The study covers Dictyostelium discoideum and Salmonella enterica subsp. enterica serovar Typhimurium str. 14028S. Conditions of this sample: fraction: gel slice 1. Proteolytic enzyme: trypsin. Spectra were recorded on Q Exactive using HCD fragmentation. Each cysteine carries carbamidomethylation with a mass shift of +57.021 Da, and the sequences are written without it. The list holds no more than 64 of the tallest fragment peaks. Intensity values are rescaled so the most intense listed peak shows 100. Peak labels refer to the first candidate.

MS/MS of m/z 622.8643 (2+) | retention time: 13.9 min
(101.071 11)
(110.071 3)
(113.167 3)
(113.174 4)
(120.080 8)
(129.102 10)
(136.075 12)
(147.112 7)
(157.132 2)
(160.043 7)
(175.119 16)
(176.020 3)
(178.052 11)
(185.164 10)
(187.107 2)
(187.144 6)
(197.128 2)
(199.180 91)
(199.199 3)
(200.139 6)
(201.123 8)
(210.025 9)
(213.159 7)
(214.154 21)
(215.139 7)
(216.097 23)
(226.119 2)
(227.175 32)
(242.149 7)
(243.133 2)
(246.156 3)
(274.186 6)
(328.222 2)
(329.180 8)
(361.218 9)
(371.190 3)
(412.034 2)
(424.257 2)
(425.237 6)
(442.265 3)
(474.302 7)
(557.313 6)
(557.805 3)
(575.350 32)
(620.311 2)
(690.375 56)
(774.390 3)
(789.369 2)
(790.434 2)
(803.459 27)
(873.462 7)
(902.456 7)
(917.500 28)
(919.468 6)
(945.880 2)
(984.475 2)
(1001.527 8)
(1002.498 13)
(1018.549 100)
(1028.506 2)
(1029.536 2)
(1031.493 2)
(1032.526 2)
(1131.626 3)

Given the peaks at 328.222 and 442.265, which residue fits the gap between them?
Between the peaks lies a gap of 114.043, matching asparagine (N), for which the residue mass is 114.043.

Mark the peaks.
175.12 y1 | 274.19 y2 | 361.22 y3 | 474.30 y4 | 575.35 y5 | 690.38 y6 | 803.46 y7 | 917.50 y8 | 1018.55 y9 | 1131.63 y10 | 227.18 b2 | 328.22 b3 | 442.27 b4 | 1001.53 y9-NH3 | 557.31 y10-H2O^2+ | 557.81 y10-NH3^2+ | 424.26 b4-H2O | 425.24 b4-NH3 | 199.18 a2 | 187.11 int. SV | 187.14 int. IT-CO | 197.13 int. IT-H2O | 201.12 int. IS | 215.14 int. IT | 216.10 int. TN | 329.18 int. ITN

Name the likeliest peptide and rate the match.
IITNIDTISVR [confident, 99%]

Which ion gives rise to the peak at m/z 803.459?
The m/z 803.459 peak is y7, meaning the last 7 residues (IDTISVR), charge 1+.

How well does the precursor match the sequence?
Theory gives m/z 622.8641; the error is then +0.4 ppm.

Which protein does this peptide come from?
Wntless-like transmembrane domain-containing protein (DDB_G0293444, Q54BT0, Dictyostelium discoideum), residues 13 to 23.

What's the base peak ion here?
The ion observed at m/z 1018.549 is y9. It represents the last 9 residues (TNIDTISVR), charge 1+.